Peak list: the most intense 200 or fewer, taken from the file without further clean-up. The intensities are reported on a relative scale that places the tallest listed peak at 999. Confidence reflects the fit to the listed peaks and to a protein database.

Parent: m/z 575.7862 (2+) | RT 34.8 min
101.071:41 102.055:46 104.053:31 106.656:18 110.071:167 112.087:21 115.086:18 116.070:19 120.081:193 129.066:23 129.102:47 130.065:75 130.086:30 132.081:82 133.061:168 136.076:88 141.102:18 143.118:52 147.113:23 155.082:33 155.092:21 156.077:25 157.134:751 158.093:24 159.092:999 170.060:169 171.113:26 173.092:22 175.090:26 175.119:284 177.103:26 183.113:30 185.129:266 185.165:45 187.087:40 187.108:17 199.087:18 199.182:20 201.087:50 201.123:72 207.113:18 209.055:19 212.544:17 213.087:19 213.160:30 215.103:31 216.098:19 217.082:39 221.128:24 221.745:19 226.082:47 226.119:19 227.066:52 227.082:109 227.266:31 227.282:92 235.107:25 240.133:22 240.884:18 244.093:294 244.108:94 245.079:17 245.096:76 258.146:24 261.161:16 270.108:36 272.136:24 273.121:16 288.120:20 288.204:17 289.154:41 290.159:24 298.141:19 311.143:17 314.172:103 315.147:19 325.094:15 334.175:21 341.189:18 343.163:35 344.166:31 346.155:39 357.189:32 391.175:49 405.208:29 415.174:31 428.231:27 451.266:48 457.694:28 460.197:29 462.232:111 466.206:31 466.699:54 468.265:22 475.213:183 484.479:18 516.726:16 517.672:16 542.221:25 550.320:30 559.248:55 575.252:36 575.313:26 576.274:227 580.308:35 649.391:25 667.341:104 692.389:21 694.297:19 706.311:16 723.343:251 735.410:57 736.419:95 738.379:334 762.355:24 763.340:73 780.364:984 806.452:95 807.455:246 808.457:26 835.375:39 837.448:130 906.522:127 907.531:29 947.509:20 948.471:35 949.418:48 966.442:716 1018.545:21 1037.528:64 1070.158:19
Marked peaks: 175.12 -> y1 +R, 405.21 -> y3 +TE, 462.23 -> y4 +G, 723.34 -> y6 +FN, 780.36 -> y7 +G, 966.44 -> y8 +W, 185.13 -> b2 +AI, 428.23 -> b4 +WG, 158.09 -> y1-NH3, 559.25 -> y5-NH3, 706.31 -> y6-NH3, 762.36 -> y7-H2O, 763.34 -> y7-NH3, 949.42 -> y8-NH3, 475.21 -> y8-NH3 2+, 157.13 -> a2, 244.11 -> internal-WG, 270.11 -> internal-GTE-H2O, 273.12 -> internal-NGT, 288.12 -> internal-GTE, 391.18 -> internal-WGF, 102.06 -> immonium E, 112.09 -> immonium R-NH3, 120.08 -> immonium F, 159.09 -> immonium W
What it could be:
1) AIWGFNGTER (0.99)
Formula: C52H75N15O15 | Precursor mass error: +1.0 ppm | Cleavages seen: 6 of 9 | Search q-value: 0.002 | Stretches of unproven order: A1-I2, F5-N6, T8-E9

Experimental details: Digestion protease: trypsin. The experiment used HCD for fragmentation.